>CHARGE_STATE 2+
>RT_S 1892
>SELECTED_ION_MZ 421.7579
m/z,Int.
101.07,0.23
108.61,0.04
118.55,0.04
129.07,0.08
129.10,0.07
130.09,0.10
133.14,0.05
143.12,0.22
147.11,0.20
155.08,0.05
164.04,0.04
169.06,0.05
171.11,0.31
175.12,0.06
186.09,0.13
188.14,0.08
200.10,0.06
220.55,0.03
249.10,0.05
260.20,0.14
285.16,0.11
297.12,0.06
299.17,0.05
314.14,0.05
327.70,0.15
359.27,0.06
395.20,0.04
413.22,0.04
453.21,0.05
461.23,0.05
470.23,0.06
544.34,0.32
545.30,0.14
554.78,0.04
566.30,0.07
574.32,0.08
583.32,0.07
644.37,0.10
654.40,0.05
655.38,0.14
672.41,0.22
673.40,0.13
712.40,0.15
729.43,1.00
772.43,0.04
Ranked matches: {"LGQGQVIK": 0.99}
Mods: none | Molecular formula: C37H67N11O11 | Calculated mass: 841.5022 Da | Intensity explained: 70% | Bond coverage: 6 of 7 | Measured neutral mass: 841.501 Da | Order not fixed by the main ion series: G4-Q5
Assigned peaks:
- y1, 147.11
- y2, 260.20
- y3, 359.27
- y5, 544.34
- y6, 672.41
- y7, 729.43
- b2, 171.11
- b3, 299.17
- b6, 583.32
- y1-H2O, 129.10
- y1-NH3, 130.09
- y6-NH3, 655.38
- y7-NH3, 712.40
- b6-NH3, 566.30
- a2, 143.12
- int GQ, 186.09
- int GQV, 285.16
- int QGQ, 314.14
- int QGQV, 413.22
- immonium Q, 101.07

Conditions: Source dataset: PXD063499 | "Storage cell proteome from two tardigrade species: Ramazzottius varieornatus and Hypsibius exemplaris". The study's record names Ramazzottius varieornatus and Hypsibius exemplaris. Experimental condition: material: storage cells; treatment: starved 48 h. The protease here was trypsin. Measured on Orbitrap Exploris 480 (HCD).